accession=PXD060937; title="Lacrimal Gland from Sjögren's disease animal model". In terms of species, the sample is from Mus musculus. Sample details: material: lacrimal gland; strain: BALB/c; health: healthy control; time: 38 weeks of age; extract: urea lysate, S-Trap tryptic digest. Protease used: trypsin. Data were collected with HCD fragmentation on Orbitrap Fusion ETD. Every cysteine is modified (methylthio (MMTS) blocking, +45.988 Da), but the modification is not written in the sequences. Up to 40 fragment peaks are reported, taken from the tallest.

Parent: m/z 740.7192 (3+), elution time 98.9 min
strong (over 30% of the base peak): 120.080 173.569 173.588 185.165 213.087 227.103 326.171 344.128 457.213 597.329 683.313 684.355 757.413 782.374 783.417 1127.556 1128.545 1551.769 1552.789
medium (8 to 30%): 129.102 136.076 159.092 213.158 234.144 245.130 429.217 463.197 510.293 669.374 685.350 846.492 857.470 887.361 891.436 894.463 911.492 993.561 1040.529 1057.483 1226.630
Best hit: LVPDMIPEVVSEQVSSYLSK - 0.99
Modified residues: none | Calculated mass: 2219.1395 Da | Precursor mass error: -1.7 ppm | Matched intensity: 53% | Backbone bonds with an ion: 11 of 19 | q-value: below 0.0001 | Measured neutral mass: 2219.136 Da | Residues whose order the peaks leave open: L1-V2, P3-I6, P7-V9, Y17-L18, S19-K20
Peak annotations: y1-H2O = 129.10 | immonium Y = 136.08 | a2 = 185.17 | b2 = 213.16 | y2 = 234.14 | int PEV = 326.17 | int PDM = 344.13 | int PDMI = 457.21 | y4 = 510.29 | y5 = 597.33 | b6 = 669.37 | y6 = 684.36 | y7 = 783.42 | y8-NH3 = 894.46 | y8 = 911.49 | y9 = 1040.53 | y10 = 1127.56 | y11 = 1226.63 | y14 = 1551.77